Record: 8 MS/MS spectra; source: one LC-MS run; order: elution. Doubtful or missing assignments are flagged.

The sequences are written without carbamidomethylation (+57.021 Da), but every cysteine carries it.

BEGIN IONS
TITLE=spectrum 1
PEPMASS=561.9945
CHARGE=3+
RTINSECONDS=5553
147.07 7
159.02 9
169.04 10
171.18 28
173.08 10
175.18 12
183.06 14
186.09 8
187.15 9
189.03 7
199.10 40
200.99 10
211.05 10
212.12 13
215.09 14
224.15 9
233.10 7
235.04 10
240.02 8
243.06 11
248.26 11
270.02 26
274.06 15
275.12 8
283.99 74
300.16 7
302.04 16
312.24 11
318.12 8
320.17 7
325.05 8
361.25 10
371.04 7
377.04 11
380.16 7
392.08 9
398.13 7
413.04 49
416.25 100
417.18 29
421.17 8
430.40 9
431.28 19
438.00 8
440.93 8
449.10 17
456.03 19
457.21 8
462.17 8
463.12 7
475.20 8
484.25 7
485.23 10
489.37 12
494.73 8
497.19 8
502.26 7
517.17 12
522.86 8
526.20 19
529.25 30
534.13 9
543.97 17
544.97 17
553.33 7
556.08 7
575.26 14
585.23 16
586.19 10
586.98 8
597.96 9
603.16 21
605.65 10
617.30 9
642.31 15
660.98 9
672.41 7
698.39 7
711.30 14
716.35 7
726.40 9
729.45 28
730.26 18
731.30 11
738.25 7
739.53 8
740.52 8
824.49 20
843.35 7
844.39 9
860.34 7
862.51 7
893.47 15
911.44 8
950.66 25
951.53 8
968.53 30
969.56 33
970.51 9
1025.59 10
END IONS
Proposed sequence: TPIGSFLGSLS[Dehydrated]LLPATK [0.70]; else TPIGSFLGS[Dehydrated]LSLLPATK [0.15]
Positional isomers that this scan does not fully resolve.
Taxon: Homo sapiens
Peak annotations for the leading candidate: y4 (416.25) | a3 (283.99) | y8^2 (413.04) | b2 (199.10) | y10 (968.53) | y5 (529.25) | y4 13C (417.18) | b6 (603.16) | y8 (824.49) | b6-H2O (585.23) | y6 (642.31) | y7 (711.30) | y2 (248.26) | b3 (312.24) | y9 (911.44) | b7-H2O (698.39) | b7 (716.35) | precursor-H2O^3 (556.08) | y1 (147.07) | b9 (860.34) | y4-H2O (398.13)

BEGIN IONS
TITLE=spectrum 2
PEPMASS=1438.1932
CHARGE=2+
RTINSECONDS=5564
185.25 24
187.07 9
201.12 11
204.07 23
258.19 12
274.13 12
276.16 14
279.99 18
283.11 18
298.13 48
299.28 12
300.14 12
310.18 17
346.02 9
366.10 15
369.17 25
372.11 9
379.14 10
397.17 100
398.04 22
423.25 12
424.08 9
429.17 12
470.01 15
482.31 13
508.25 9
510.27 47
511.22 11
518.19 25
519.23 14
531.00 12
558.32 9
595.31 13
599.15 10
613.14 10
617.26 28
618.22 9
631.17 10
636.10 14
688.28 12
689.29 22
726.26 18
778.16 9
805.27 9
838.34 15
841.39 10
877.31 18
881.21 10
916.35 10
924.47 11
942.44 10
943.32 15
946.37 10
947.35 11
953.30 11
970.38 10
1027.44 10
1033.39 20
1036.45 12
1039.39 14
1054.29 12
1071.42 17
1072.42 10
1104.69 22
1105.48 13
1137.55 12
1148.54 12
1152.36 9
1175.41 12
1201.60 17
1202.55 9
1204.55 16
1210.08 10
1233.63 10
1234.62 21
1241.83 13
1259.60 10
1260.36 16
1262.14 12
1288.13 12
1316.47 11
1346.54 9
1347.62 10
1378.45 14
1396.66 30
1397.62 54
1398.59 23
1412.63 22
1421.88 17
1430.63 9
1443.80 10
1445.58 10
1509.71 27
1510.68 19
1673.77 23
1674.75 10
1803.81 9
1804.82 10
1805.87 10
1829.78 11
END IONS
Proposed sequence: SPIVISEDTEMYIYEASEEAVLEEK with an M+1 precursor [0.90]
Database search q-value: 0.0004 | Taxon: Homo sapiens
Peak annotations: b4 (397.17) | b3 (298.13) | b5 (510.27) | y12 (1396.66) | y5 (617.26) | y13 (1509.71) | y4 (518.19) | a4 (369.17) | b4 13C (398.04) | y9 (1033.39) | y13 13C (1510.68) | b7 (726.26) | b10 (1071.42) | y2 (276.16) | a5 (482.31) | y6 (688.28) | b9-H2O (924.47) | b5 13C (511.22) | y15 13C (1804.82) | b8 (841.39) | b4-H2O (379.14) | y11 (1233.63) | y8 (946.37) | b10 13C (1072.42) | b12-H2O (1347.62) | b9 (942.44) | y5 13C (618.22) | y15 (1803.81) | b11 (1202.55)

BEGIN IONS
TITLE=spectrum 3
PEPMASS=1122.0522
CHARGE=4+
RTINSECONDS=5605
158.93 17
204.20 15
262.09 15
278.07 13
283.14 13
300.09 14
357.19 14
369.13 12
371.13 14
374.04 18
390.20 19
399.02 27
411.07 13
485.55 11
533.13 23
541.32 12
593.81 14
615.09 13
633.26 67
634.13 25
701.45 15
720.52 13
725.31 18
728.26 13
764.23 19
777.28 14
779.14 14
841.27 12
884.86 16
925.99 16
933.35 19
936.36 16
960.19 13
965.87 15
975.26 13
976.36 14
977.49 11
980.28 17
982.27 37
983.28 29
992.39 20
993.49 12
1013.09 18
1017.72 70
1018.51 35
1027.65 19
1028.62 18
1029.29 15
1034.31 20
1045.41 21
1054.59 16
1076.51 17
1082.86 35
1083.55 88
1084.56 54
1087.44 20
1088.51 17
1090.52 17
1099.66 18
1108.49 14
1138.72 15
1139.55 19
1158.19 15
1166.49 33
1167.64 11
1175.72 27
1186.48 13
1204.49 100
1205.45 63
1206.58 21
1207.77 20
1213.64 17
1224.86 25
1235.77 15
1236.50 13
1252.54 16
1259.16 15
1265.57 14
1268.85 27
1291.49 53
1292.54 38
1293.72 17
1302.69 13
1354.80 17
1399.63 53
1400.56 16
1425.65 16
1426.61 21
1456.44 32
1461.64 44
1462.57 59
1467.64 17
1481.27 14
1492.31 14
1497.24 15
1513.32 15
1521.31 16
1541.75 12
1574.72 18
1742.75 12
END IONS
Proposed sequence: YICPHAPVRPVTLN[Deamidated]MNVAMPSWFDIIGLSPDSQEDESGIK [0.20]; else YICPHAPVRPVTLNMN[Deamidated]VAMPSWFDIIGLSPDSQEDESGIK [0.15]
Positional isomers that this scan does not fully resolve.
Peak annotations for the leading candidate: y11 (1204.49) | b19^2 (1083.55) | y11 13C (1205.45) | y12 (1291.49) | b24^2 (1399.63) | y14 (1461.64) | y12 13C (1292.54) | b17^2 (982.27) | b21-H2O^2 (1166.49) | b25^2 (1456.44) | b21^2 (1175.72) | b22^2 (1268.85) | y5 (533.13) | y9 (992.39) | y15 (1574.72) | b9-H2O (1076.51) | imm. W (158.93) | y7 (777.28) | y3-NH3 (300.09) | y11-H2O (1186.48) | y9 13C (993.49) | b27^2 (1541.75)

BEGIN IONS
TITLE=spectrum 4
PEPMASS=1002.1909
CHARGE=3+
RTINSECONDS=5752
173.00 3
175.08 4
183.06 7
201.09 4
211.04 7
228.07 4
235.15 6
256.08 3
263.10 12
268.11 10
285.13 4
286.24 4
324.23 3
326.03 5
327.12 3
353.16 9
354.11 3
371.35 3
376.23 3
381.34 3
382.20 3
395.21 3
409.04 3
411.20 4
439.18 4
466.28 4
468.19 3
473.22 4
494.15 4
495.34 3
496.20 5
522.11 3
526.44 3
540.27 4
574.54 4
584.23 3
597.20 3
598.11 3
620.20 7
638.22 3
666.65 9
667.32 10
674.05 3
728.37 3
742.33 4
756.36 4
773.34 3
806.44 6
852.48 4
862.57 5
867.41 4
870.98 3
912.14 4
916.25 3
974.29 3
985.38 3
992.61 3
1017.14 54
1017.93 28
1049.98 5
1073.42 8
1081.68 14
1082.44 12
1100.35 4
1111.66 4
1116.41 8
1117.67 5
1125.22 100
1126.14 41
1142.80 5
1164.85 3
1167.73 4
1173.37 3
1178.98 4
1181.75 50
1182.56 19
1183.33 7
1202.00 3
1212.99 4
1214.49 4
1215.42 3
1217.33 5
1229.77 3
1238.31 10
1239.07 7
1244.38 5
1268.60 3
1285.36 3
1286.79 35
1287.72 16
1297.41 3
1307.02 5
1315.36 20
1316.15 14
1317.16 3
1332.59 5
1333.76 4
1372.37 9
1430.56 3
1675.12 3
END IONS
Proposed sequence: FDLGPLLSEPLVLYN[Deamidated]QNLSNRPSFNR [0.35]; else FDLGPLLSEPLVLYNQN[Deamidated]LSNRPSFNR [0.25]; else FDLGPLLSEPLVLYNQNLSN[Deamidated]RPSFNR [0.20]; else FDLGPLLSEPLVLYNQ[Deamidated]NLSNRPSFNR [0.15]
Positional isomers that this scan does not fully resolve.
Taxon: Homo sapiens
Peak annotations for the leading candidate: y19^2 (1125.22) | y17^2 (1017.14) | y20^2 (1181.75) | y22^2 (1286.79) | y23^2 (1315.36) | y18^2 (1081.68) | b2 (263.10) | y11^2 (667.32) | y21^2 (1238.31) | y9-NH3 (1073.42) | y5 (620.20) | y11 (1332.59) | y14^2 (862.57) | y1 (175.08) | y11 13C (1333.76) | y15^2 (912.14) | b7 (756.36) | b3 (376.23)

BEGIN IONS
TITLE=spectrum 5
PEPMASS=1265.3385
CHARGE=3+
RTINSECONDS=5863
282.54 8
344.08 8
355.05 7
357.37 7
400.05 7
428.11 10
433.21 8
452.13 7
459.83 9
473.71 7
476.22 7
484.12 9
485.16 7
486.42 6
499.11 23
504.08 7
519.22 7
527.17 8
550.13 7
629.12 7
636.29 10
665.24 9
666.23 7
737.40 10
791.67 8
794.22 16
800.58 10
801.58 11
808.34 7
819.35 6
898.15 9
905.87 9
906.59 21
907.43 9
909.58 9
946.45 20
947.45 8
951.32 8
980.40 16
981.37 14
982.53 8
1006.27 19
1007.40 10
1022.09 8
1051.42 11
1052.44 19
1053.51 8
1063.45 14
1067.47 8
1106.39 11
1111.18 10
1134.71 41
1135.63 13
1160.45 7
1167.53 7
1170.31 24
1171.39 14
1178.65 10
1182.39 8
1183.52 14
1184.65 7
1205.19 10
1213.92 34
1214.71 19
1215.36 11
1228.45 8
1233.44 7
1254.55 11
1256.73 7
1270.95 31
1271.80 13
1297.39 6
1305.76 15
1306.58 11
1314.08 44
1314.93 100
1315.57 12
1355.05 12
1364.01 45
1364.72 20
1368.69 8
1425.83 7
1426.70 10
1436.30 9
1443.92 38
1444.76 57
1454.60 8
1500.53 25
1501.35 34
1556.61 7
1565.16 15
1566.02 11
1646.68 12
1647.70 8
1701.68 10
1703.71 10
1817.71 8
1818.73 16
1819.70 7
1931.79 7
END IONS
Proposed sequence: EDVGTYELCVSNSAGSITVPITIIVLDRPGPPGPIR with an M+1 precursor [0.90]
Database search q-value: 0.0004 | Taxon: Homo sapiens
Peak annotations: y27^2 (1364.01) | y26^2 (1314.08) | y22^2 (1134.71) | y28^2 (1443.92) | y24^2 (1213.92) | y25^2 (1270.95) | y29^2 (1500.53) | y23^2 (1170.31) | y9 (946.45) | y19^2 (1006.27) | b7 (794.22) | y30^2 (1565.16) | y31^2 (1646.68) | y21^2 (1106.39) | y6 (636.29) | a13 (1426.70) | b5-H2O (484.12) | y27^3 (909.58) | b6 (665.24) | y9 13C (947.45) | b9 (1067.47) | b3 (344.08) | b13 (1454.60) | y13-H2O (1368.69) | y9^2 (473.71) | y12-NH3 (1256.73)

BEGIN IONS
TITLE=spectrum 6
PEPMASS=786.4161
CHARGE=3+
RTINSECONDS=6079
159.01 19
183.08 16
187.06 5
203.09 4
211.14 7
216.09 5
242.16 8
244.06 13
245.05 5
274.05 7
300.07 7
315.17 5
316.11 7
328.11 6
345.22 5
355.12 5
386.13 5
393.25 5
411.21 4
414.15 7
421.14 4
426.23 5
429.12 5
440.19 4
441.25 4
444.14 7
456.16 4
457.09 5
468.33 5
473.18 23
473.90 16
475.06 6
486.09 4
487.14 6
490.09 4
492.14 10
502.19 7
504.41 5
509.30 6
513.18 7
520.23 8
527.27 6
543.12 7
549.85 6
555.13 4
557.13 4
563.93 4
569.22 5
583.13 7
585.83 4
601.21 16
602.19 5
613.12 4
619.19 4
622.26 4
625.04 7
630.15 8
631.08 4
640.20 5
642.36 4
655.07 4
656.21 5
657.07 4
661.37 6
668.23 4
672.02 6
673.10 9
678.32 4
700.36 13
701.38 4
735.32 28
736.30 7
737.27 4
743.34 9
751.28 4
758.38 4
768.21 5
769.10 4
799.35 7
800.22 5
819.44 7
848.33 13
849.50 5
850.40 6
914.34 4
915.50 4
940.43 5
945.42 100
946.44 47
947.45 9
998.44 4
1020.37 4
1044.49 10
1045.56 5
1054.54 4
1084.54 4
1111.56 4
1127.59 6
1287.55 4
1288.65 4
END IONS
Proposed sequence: SDLQWLR[Deamidated]GIGWVPIGSMDVVK [0.85]
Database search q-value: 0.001 | Taxon: Homo sapiens
Peak annotations: y9 (945.42) | y9 13C (946.44) | y7 (735.32) | y9^2 (473.18) | imm. W (159.01) | y8 (848.33) | y10 (1044.49) | b6 (743.34) | b5 (630.15) | b3 (316.11) | y7 13C (736.30) | b4 (444.14) | y3-NH3 (328.11) | b10 (1127.59) | y10 13C (1045.56) | y3 (345.22) | y8 13C (849.50) | y12 (1287.55) | b5 13C (631.08) | y6 (678.32) | y12 13C (1288.65) | b2 (203.09)

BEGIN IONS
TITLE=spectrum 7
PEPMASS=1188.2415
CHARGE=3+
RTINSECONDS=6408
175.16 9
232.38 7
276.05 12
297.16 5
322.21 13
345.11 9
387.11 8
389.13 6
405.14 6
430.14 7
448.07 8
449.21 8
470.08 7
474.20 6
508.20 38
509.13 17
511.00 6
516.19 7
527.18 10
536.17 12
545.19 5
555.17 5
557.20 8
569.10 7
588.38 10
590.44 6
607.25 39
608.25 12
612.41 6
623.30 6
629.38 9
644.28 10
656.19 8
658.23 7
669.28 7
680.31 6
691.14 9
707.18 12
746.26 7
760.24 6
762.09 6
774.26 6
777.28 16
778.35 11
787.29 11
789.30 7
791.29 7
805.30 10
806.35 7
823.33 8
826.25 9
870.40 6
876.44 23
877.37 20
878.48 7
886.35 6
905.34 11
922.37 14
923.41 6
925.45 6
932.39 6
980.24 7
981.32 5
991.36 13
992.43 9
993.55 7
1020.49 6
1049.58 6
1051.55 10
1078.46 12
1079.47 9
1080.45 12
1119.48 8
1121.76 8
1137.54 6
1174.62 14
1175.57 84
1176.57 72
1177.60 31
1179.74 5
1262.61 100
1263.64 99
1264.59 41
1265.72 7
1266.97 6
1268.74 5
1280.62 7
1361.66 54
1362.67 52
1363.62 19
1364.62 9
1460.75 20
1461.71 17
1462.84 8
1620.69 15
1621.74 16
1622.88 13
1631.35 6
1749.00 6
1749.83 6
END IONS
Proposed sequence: FMSGLSTVVAEEGGEATFQCVVSPSDVAVVWFR with an M+1 precursor [0.98]
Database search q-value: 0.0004 | Taxon: Homo sapiens
Peak annotations: y11 (1262.61) | y11 13C (1263.64) | y10 (1175.57) | y10 13C (1176.57) | y12 (1361.66) | y12 13C (1362.67) | y4 (607.25) | y3 (508.20) | y7 (876.44) | y13 (1460.75) | y13 13C (1461.71) | y3 13C (509.13) | y6 (777.28) | y14 or b31^2 (1620.69) | b9 (922.37) | y8 (991.36) | y2 (322.21) | y4 13C (608.25) | b5 (536.17) | y9 (1078.46) | y10^2 (588.38) | b8-H2O (805.30) | b20^2 (1051.55) | y9 13C (1079.47) | y8 13C (992.43) | y1 (175.16) | b8 (823.33) | b8-H2O 13C (806.35) | y6^2 (389.13) | b6 (623.30) | b9 13C (923.41) | b4-H2O (405.14) | b16-H2O^2 (774.26)

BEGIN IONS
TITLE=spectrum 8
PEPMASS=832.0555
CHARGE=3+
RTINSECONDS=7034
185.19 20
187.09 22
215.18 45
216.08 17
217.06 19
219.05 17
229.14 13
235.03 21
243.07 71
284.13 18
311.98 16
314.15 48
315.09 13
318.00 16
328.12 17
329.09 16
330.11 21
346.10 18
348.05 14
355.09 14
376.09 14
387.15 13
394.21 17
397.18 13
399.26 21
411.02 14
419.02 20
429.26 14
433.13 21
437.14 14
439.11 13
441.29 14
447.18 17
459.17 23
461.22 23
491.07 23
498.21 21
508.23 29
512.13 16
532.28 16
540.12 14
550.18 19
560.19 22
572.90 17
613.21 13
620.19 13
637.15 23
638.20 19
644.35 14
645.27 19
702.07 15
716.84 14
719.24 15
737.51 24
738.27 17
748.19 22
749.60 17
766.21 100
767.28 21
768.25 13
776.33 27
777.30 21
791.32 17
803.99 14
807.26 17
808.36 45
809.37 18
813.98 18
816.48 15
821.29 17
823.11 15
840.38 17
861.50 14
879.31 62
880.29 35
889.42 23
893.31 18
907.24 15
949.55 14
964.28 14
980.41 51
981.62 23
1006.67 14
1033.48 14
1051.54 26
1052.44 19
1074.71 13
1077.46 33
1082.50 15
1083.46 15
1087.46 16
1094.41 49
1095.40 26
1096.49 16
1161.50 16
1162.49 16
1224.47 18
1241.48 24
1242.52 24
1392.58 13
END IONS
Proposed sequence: IEAFVSEIESFFNTIEENCSK with an M+1 precursor [0.98]
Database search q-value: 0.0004 | Taxon: Homo sapiens
Peak annotations: y6 (766.21) | b2 (243.07) | y7 (879.31) | y8 (980.41) | y9 (1094.41) | b3 (314.15) | b14^2 (808.36) | a2 (215.18) | y7 13C (880.29) | y4 (508.23) | b7 (776.33) | y9 13C (1095.40) | y10 (1241.48) | y5 (637.15) | b8 (889.42) | b4 (461.22) | b5 (560.19) | y6 13C (767.28) | y2-NH3 (217.06) | y3 (394.21) | b10-H2O (1087.46) | a5 (532.28) | y3-H2O (376.09) | y5-NH3 (620.19)

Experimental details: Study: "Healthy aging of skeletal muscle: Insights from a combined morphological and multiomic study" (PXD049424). Origin (species): Homo sapiens. Label-free proteomic profiling of healthy human skeletal muscle biopsies from two groups, to describe molecular differences in muscle under physiological conditions. The proteomes of the two groups were compared as part of a combined morphological, transcriptomic and proteomic study. Experimental condition: material: skeletal muscle biopsy; clinical group: healthy (no neuromuscular disorder); extract: whole tissue protein lysate, tryptic digest. For digestion, trypsin was used. Acquired on Orbitrap Fusion Lumos with HCD. Low-resolution MS/MS; allow 0.5 m/z on fragment masses.